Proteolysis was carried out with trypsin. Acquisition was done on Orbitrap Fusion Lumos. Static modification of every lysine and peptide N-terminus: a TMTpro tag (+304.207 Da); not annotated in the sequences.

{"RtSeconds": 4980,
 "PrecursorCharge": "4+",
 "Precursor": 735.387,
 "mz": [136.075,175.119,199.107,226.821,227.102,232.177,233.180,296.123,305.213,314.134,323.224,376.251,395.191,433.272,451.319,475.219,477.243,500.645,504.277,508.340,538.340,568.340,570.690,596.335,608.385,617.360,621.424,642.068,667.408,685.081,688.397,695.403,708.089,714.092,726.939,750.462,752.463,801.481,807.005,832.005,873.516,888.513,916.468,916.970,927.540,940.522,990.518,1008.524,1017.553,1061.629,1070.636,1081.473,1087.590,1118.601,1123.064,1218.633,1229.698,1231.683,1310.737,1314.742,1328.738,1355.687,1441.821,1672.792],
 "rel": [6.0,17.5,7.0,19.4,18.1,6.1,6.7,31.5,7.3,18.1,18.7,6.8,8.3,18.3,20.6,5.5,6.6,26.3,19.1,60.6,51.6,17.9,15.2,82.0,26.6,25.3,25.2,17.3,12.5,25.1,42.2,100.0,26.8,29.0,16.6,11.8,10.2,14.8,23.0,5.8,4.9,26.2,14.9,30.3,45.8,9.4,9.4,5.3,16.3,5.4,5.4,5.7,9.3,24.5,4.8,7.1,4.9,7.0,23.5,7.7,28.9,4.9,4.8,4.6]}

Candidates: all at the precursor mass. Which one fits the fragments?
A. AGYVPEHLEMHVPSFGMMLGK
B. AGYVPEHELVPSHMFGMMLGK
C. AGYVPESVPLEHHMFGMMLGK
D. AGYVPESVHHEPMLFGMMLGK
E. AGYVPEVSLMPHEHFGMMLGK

C; AGYVPESVPLEHHMFGMMLGK. Ion types: b and y; matched: 10 for A, 12 for B, 14 for C, 12 for D and 11 for E.

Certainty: confident
What each peak is: 136.075 -> immonium Y, 296.123 -> internal PES-H2O, 305.213 -> cleaved tag, 314.134 -> internal PES, 376.251 -> b1, 433.272 -> b2, 451.319 -> y1, 477.243 -> internal PLEH, 508.340 -> y2, 568.340 -> a3, 596.335 -> b3, 621.424 -> y3, 667.408 -> a4, 695.403 -> b4, 752.463 -> y4, 916.468 -> y13(2+), 916.970 -> y13(2+) 13C, 940.522 -> y6, 990.518 -> b7-H2O, 1008.524 -> b7, 1087.590 -> y7, 1218.633 -> y8, 1355.687 -> y9